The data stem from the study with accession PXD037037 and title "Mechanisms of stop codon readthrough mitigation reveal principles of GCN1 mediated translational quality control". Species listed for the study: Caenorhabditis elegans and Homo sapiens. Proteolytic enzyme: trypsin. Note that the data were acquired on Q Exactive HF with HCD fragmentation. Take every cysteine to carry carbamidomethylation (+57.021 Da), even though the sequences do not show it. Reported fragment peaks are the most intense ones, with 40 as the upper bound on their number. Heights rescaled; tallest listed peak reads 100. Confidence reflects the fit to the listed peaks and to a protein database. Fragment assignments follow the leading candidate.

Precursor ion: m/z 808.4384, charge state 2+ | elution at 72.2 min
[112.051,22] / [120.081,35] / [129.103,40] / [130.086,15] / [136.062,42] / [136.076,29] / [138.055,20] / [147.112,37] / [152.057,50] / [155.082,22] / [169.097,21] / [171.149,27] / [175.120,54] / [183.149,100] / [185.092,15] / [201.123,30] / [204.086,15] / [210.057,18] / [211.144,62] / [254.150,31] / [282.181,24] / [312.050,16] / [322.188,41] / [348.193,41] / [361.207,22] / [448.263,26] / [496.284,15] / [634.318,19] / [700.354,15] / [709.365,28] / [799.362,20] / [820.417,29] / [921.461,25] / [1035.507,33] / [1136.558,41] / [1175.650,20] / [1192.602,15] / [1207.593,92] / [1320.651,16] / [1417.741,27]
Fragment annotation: y1 at 175.120; y6 at 634.318; y8 at 820.417; y9 at 921.461; y10 at 1035.507; y11 at 1136.558; y12 at 1207.593; y14 at 1417.741; y14^2+ at 709.365; y14-H2O^2+ at 700.354; a2 at 171.149; int PIA at 282.181
Leading candidate: VVPIATNTSVSSSTPR
Chance of being right: 99%
Monoisotopic mass: 1614.8577 Da | Mass error: +2.8 ppm